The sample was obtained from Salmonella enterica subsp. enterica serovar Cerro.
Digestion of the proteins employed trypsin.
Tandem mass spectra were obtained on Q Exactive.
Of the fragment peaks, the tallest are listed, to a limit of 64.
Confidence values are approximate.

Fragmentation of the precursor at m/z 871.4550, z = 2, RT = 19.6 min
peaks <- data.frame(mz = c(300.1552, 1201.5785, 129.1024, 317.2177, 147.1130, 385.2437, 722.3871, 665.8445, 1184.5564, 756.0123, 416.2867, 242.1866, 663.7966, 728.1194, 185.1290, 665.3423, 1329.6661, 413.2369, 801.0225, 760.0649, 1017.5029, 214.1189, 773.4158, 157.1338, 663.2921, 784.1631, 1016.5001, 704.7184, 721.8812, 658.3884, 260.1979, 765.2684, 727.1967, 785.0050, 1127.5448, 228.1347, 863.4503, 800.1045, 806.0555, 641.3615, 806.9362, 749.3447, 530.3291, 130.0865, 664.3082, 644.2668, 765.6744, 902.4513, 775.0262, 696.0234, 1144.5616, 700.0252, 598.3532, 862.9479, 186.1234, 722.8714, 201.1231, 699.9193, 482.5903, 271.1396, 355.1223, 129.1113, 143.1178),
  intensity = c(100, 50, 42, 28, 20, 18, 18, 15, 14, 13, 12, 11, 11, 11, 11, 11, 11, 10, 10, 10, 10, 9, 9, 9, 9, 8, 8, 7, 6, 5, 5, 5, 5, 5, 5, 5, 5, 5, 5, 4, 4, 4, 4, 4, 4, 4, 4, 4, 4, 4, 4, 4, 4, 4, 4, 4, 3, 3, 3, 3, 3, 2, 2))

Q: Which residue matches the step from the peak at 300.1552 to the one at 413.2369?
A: The gap equals 113.0817 and corresponds to leucine or isoleucine (L/I), which has a residue mass of 113.0841.

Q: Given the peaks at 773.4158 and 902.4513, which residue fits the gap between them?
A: The distance between the peaks is 129.0355, which fits the residue mass of glutamate (E), 129.0426.

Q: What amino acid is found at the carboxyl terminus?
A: The residue is lysine (K).

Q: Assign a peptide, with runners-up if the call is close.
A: IADLKGQNEDQNVGIK
Conf.: almost certain
Alternative assignments: nothing close

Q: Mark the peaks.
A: 147.1130: y1, 260.1979: y2, 317.2177: y3, 416.2867: y4, 530.3291: y5, 658.3884: y6, 773.4158: y7, 902.4513: y8, 1016.5001: y9, 1144.5616: y10, 1201.5785: y11, 1329.6661: y12, 665.3423: y12++, 721.8812: y13++, 185.1290: b2, 300.1552: b3, 413.2369: b4, 598.3532: b6, 129.1024: y1-H2O, 130.0865: y1-NH3, 242.1866: y2-H2O, 641.3615: y6-NH3, 1127.5448: y10-NH3, 1184.5564: y11-NH3, 157.1338: a2, 385.2437: a4, 862.9479: precursor-NH3++, 186.1234: int(KG), 214.1189: int(NV), 271.1396: int(NVG), 665.8445: y12++ isotope, 863.4503: precursor-NH3++ isotope, 1017.5029: y9 isotope

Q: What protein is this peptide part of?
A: Chaperonin GroEL (groEL, P0A1D3, Salmonella typhimurium), residues 426 to 441; number of other genes with the same peptide: 3.

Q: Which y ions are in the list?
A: y1, y2, y3, y4, y5, y6, y7, y8, y9, y10, y11, y12 and y13.